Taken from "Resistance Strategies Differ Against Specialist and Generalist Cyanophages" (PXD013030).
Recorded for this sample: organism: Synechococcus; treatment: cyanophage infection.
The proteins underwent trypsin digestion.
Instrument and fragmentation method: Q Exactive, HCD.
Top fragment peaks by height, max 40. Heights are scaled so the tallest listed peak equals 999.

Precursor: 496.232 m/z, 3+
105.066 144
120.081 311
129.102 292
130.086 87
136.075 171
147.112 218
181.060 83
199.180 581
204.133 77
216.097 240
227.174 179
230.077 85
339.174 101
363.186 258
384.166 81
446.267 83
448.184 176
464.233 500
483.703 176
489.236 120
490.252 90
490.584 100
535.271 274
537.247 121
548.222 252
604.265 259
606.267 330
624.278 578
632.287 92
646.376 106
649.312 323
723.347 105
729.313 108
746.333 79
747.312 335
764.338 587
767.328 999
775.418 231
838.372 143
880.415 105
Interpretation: KYGMGSVDNATSEK (confidence 99%)
Intensity explained: 50% | Precursor neutral mass: 1485.674 Da | Residues whose order the peaks leave open: K1-G5
Fragment ions:
129.102 y1-H2O
130.086 y1-NH3
136.075 Y immonium
147.112 y1
230.077 internal DN
363.186 y3
464.233 y4
535.271 y5
537.247 b5
606.267 b12++
624.278 b6
632.287 y6-NH3
649.312 y6
723.347 b7
746.333 y7-H2O
747.312 y7-NH3
764.338 y7
838.372 b8